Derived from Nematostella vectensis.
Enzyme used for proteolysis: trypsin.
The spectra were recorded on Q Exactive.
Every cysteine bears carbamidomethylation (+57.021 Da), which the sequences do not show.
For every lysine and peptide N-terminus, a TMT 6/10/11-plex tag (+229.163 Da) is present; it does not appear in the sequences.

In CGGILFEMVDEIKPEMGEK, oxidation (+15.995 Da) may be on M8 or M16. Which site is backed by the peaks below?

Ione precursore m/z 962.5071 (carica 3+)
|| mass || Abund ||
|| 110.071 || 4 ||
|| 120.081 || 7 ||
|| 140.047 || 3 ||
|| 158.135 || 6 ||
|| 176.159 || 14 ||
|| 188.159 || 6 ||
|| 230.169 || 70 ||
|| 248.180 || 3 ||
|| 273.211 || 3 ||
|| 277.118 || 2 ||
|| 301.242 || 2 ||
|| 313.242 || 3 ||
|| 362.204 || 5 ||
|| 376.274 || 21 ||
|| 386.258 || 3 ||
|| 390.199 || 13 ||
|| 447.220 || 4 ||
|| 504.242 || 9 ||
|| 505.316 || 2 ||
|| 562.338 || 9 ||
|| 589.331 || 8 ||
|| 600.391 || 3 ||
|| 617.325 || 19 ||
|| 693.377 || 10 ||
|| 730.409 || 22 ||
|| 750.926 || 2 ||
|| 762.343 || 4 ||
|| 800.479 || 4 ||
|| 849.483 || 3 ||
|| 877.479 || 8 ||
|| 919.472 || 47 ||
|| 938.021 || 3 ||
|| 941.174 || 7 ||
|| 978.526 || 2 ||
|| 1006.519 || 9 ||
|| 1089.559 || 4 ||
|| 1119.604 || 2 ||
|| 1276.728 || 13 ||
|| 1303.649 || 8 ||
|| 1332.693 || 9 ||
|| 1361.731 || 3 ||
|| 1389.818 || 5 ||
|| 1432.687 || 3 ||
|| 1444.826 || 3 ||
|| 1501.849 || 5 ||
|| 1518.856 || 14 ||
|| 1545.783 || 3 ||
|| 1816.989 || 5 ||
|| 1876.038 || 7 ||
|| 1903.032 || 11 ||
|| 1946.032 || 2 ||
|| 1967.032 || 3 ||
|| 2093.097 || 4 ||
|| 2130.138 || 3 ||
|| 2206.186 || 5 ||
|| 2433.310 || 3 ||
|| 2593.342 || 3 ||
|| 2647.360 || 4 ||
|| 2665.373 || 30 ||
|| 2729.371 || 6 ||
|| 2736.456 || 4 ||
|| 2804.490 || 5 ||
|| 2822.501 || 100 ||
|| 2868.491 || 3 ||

The modification is located at M8, i.e. CGGILFEM(ox)VDEIKPEMGEK. When tested against y6 at 919.472, y7 at 1276.728 and y9 at 1518.856, the placement at M8 holds and the placement at M16 does not.

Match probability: 99%
Assigned peaks:
mz,ion
120.08,imm(F)
230.17,whole tag
362.20,a1
376.27,y1
390.20,b1
447.22,b2
504.24,b3
505.32,y2
562.34,y3
589.33,a4
600.39,int EIK
617.33,b4
693.38,y4
730.41,b5
750.93,y9-H2O(2+)
849.48,a6
877.48,b6
919.47,y6
941.17,parent-CH4SO(3+)
978.53,a7
1006.52,b7
1089.56,b8-CH4SO
1276.73,y7
1303.65,b10-CH4SO
1389.82,y8
1432.69,b11-CH4SO
1518.86,y9
1545.78,b12-CH4SO
1903.03,b13-CH4SO
1967.03,b13